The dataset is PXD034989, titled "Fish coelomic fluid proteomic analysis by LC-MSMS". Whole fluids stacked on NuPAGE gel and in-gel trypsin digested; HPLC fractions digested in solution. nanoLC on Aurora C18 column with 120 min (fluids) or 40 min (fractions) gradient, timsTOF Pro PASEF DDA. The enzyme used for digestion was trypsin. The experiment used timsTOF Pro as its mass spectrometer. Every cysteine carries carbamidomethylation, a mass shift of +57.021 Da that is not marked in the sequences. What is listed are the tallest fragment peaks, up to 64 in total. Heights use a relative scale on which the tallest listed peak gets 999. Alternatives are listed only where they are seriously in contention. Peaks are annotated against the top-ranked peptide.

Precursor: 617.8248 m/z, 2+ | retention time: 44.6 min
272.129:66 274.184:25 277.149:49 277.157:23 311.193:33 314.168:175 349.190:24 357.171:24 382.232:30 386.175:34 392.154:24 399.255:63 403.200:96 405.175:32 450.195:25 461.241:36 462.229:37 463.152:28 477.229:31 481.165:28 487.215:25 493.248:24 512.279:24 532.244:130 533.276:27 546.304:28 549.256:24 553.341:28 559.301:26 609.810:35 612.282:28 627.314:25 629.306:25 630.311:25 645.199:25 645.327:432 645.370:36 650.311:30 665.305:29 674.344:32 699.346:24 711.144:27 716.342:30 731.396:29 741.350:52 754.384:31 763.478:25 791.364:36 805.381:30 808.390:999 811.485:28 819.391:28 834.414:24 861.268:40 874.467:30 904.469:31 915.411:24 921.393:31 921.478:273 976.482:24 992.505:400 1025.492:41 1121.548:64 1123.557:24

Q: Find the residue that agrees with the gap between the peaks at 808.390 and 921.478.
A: Difference 113.088, in line with leucine or isoleucine (L/I) (residue mass 113.084).

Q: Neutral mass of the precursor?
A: First m/z − 1.00728, then × 2: 1233.635 Da.

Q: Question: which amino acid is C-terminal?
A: Arginine, i.e. R.

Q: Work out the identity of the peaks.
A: 403.200 is y3 +NNR, 532.244 is y4 +E, 645.327 is y5 +L, 808.390 is y6 +Y, 921.478 is y7 +L, 461.241 is y7^2+, 992.505 is y8 +A, 1121.548 is y9 +E, 314.168 is b3 +LEA, 272.129 is y2-17, 386.175 is y3-17, 627.314 is y5-18, 791.364 is y6-17, 477.229 is EALY internal

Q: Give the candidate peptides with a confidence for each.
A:
1. LEALYLENNR, near certain